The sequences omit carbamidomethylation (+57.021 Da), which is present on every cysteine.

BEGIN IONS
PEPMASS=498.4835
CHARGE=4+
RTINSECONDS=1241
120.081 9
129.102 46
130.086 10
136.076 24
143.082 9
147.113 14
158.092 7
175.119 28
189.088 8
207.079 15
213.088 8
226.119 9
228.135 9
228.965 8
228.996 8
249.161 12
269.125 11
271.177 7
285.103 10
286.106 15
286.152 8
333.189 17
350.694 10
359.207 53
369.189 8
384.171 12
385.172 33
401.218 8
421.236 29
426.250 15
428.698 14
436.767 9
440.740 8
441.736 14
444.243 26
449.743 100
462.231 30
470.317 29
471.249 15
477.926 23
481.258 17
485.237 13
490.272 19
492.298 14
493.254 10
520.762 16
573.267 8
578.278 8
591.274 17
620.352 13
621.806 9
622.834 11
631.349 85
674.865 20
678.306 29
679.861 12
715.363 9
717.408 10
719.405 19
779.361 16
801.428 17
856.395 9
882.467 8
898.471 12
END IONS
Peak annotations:
136.08: imm. Y
158.09: y1-NH3
175.12: y1
333.19: y3
428.70: b8(2+)
462.23: y4
520.76: b10(2+)
573.27: y5-H2O
578.28: b11(2+)
591.27: y5
678.31: y6
856.40: b8
Top hit: KGTGHPDYIADSASEEASR (prob. 99%)
Modifications: none
Elemental formula: C82H127N25O33
Monoisotopic mass: 1989.9028 Da
Error: +1.0 ppm
Cleavages seen: 8 of 18
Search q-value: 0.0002
Precursor neutral mass: 1989.905 Da
Order not fixed by the main ion series: K1-Y8, I9-A10, S12-A13, A17-S18

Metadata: Sample conditions: organism: Metallosphaera javensis; material: whole cells; treatment: none (host monoculture). The peptides result from digestion with trypsin. MS/MS on Orbitrap Exploris 480, fragmentation by HCD.